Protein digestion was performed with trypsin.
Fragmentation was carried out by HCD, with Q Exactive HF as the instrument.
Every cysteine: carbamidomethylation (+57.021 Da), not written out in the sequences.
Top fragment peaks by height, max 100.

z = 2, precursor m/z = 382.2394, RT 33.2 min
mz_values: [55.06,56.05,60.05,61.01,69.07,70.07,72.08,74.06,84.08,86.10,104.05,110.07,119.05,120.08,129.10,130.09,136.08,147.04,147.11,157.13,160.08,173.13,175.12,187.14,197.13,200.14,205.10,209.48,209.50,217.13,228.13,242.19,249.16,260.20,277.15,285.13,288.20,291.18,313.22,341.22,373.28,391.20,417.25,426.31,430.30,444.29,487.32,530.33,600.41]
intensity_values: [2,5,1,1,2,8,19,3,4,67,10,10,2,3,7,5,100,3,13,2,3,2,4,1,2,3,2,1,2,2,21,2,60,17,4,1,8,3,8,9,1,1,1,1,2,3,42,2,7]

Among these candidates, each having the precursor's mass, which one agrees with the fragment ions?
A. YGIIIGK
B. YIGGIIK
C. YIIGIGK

(B)

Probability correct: 99%
Identified fragments: 84.08 (imm K-17) | 86.10 (imm L/I) | 129.10 (y(1)-18) | 130.09 (y(1)-17) | 136.08 (imm Y) | 147.11 (y(1)) | 228.13 (internal-IGG) | 242.19 (y(2)-18) | 249.16 (a(2)) | 260.20 (y(2)) | 277.15 (b(2)) | 341.22 (internal-IGGI) | 373.28 (y(3)) | 391.20 (b(4)) | 430.30 (y(4)) | 487.32 (y(5)) | 600.41 (y(6))